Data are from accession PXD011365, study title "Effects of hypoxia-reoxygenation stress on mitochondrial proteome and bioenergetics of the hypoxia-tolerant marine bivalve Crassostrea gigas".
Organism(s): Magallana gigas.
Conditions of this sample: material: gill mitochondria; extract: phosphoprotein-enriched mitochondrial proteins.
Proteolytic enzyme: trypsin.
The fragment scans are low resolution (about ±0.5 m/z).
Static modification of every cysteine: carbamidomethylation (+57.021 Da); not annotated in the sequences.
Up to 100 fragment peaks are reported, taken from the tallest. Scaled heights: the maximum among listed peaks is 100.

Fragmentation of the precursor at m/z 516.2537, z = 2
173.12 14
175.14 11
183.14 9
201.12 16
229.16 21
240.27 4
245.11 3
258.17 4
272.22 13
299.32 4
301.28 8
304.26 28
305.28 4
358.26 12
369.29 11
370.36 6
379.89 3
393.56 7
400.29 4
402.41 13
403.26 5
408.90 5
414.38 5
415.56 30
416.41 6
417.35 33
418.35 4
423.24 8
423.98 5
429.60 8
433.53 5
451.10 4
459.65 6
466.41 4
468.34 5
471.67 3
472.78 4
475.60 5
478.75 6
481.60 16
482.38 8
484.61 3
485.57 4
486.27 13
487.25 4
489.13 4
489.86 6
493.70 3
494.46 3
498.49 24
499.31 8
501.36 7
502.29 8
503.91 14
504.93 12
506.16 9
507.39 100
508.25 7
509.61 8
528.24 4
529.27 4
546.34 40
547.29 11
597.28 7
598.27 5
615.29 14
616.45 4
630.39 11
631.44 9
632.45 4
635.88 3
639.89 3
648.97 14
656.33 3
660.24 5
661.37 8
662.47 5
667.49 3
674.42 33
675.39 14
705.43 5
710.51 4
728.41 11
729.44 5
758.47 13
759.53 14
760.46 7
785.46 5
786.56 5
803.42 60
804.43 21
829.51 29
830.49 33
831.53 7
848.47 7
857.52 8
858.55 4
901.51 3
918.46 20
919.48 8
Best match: LDEQEIER (prob. 99%)
Chemical formula: C42H70N12O18
Backbone bonds with an ion: 7 of 7
Observed mass: 1030.493 Da
What each peak is: [(507.39, "parent-H2O 2+"), (803.42, "y_6"), (546.34, "y_4"), (674.42, "y_5"), (417.35, "y_3"), (304.26, "y_2"), (229.16, "b_2"), (804.43, "y_6 iso1"), (918.46, "y_7"), (201.12, "a_2"), (675.39, "y_5 iso1"), (615.29, "b_5"), (486.27, "b_4"), (402.41, "y_6 2+"), (358.26, "b_3"), (728.41, "b_6"), (175.14, "y_1"), (547.29, "y_4 iso1"), (857.52, "b_7"), (919.48, "y_7 iso1"), (597.28, "b_5-H2O"), (785.46, "y_6-H2O"), (468.34, "b_4-H2O"), (729.44, "b_6 iso1"), (529.27, "y_4-NH3"), (418.35, "y_3 iso1"), (616.45, "b_5 iso1"), (858.55, "b_7 iso1"), (487.25, "b_4 iso1"), (400.29, "y_3-NH3"), (656.33, "y_5-H2O")]